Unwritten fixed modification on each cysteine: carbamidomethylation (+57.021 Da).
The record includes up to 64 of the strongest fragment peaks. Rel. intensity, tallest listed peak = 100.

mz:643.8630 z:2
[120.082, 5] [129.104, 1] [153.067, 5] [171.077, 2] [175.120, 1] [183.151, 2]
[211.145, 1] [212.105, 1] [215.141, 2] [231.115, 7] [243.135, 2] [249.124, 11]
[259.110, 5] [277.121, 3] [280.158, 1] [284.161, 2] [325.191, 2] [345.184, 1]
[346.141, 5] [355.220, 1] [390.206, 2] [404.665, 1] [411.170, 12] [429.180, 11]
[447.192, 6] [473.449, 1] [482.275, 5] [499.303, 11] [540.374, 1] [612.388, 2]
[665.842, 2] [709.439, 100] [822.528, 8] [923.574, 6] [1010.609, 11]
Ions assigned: 175.120 [y1] | 499.303 [y4] | 612.388 [y5] | 709.439 [y6] | 355.220 [y6(2+)] | 822.528 [y7] | 923.574 [y8] | 1010.609 [y9] | 277.121 [b2] | 482.275 [y4-NH3] | 259.110 [b2-H2O] | 346.141 [b3-H2O] | 447.192 [b4-H2O] | 249.124 [a2] | 183.151 [int(LP-CO)] | 211.145 [int(LP)] | 212.105 [int(PN)] | 215.141 [int(TL)] | 325.191 [int(LPN)] | 120.082 [imm. F]
Potential peptides: {"EFSTLPLPNLR": "99%"}
Error: +6.5 ppm; Intensity explained: 78%; Cleavages seen: 7 of 10; Taxon: Homo sapiens; Stretches of unproven order: E1-F2, P8-L10

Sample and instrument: Sample from Homo sapiens. Fragmentation type: HCD.